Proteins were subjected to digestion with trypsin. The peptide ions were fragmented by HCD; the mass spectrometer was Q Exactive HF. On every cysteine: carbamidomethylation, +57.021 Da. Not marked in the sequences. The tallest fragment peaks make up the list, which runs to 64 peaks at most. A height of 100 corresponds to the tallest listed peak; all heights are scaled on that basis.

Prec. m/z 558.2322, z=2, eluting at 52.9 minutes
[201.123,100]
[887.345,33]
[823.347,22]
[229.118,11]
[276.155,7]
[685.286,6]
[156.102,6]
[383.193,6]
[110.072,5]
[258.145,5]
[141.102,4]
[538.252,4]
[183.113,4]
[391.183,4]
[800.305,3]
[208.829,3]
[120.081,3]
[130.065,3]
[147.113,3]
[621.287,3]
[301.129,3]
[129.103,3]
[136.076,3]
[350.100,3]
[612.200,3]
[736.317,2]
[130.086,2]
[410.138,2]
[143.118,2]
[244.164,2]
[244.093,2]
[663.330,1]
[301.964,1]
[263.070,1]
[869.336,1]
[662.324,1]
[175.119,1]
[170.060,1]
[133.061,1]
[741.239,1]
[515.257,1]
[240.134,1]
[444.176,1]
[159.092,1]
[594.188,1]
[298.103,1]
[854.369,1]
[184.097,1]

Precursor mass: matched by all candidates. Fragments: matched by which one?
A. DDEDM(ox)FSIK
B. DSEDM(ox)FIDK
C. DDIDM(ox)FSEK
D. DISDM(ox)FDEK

D.

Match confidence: very high
Annotated peaks: 120.081 = imm(F), 129.103 = y1-H2O, 130.086 = y1-NH3, 147.113 = y1, 201.123 = a2, 229.118 = b2, 258.145 = y2-H2O, 263.070 = DM(ox) internal, 276.155 = y2, 350.100 = SDM(ox) internal, 391.183 = y3, 410.138 = DM(ox)F internal, 444.176 = y7^2+, 538.252 = y4, 621.287 = y5-CH4SO, 685.286 = y5, 736.317 = y6-CH4SO, 823.347 = y7-CH4SO, 869.336 = y7-H2O, 887.345 = y7